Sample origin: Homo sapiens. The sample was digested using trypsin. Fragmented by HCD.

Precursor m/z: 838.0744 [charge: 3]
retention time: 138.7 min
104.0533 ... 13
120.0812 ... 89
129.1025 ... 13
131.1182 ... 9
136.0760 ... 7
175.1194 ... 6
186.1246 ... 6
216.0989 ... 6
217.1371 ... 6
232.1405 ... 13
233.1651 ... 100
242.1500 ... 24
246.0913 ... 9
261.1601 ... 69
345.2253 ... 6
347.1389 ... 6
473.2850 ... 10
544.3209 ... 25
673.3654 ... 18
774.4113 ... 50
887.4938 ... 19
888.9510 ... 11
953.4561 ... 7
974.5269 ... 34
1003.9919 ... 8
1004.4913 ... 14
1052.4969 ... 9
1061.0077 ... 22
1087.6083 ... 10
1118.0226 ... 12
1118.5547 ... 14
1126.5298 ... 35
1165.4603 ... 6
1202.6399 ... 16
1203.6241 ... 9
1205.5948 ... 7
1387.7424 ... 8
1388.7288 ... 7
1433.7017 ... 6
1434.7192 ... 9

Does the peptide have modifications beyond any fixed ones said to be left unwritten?
Nope.

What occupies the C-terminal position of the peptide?
R = arginine.

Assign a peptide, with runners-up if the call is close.
FLMNTEMEEGKDLSLTEAQIGR [99%]

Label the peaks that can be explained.
immonium M at 104.0533, immonium F at 120.0812, y1 at 175.1194, internal GK at 186.1246, internal NT at 216.0989, y2 at 232.1405, a2 at 233.1651, internal QI at 242.1500, internal MN at 246.0913, b2 at 261.1601, y3 at 345.2253, internal MNT at 347.1389, y4 at 473.2850, y5 at 544.3209, y6 at 673.3654, y7 at 774.4113, y8 at 887.4938, y16 2+ at 888.9510, y17 2+ at 953.4561, y9 at 974.5269, y18 2+ at 1003.9919, y18 2+ isotope at 1004.4913, y19-NH3 2+ at 1052.4969, y19 2+ at 1061.0077, y10 at 1087.6083, y20-NH3 2+ at 1118.0226, y20 2+ at 1126.5298, b10-NH3 at 1165.4603, y11 at 1202.6399, y13 at 1387.7424

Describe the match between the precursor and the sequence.
Computed m/z 838.0735, giving +1.1 ppm error.

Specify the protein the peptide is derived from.
Zinc finger protein 507 (ZNF507, Q8TCN5), residues 414 to 435.

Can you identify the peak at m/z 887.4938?
m/z 887.4938 corresponds to y8, i.e. the last 8 residues (LTEAQIGR), charge 1+.

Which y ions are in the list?
y1, y2, y3, y4, y5, y6, y7, y8, y9, y10, y11, y13, y16, y17, y18, y19 and y20.